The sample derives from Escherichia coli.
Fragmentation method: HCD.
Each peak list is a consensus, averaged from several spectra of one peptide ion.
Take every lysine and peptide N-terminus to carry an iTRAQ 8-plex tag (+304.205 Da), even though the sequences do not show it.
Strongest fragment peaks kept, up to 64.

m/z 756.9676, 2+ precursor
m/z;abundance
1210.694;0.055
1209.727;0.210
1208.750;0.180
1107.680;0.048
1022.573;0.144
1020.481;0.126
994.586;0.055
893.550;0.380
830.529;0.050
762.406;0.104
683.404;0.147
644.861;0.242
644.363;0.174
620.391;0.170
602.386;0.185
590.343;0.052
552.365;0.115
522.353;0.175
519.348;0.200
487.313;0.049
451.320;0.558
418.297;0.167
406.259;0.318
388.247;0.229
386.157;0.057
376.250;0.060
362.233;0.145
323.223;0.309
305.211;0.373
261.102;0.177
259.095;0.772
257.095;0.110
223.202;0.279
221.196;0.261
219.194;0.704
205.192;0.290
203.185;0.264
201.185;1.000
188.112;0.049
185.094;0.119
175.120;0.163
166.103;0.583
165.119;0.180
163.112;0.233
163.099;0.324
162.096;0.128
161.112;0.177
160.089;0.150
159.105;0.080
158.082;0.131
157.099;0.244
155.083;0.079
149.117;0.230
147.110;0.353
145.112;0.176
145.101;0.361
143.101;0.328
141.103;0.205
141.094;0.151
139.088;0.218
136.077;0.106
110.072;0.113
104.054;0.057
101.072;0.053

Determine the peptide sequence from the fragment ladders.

The neutral mass calculated from the precursor m/z 756.9676 and charge 2+ is 1511.921 Da.

Reading from the C-terminal end, the y series starts at water plus a proton (19.018):
y1 451.320: +432.302 = K(+304.21)
y2 552.365: +101.045 = T
y3 683.404: +131.039 = M
y5 893.550: +210.146 = a gap that fits L/I + P (order open)
y6 994.586: +101.036 = T
y7 1107.680: +113.094 = L/I
Beyond the last y ion, up to the whole peptide (MH+): 405.25 = T with the terminal +304.21

With a proton (1.007) as the starting point, the b ladder from the N-terminus reads:
b1 406.259: +405.252 = T with the terminal +304.21
b2 519.348: +113.089 = L/I
b3 620.391: +101.043 = T
b5 830.529: +210.138 = a gap that fits L/I + P (order open)
Whole peptide (MH+, less water) minus the last b ion: 664.39 = an unresolved gap

Sequence with mass gaps: TLT[210.138 Da]MTK. L = Leu or Ile.

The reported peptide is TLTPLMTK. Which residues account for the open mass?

210.138 = PL (calculated 210.137)
The whole peptide comes to 1511.921 Da, against 1511.921 measured.

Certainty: very high, 99%
Ion assignments: 451.32 [y1], 893.55 [y5], 305.21 [cleaved tag], 406.26 [b1], 519.35 [b2], 602.39 [b3-H2O], 620.39 [b3], 683.40 [y3], 552.37 [y2], 104.05 [imm. M], 994.59 [y6], 830.53 [b5], 1107.68 [y7]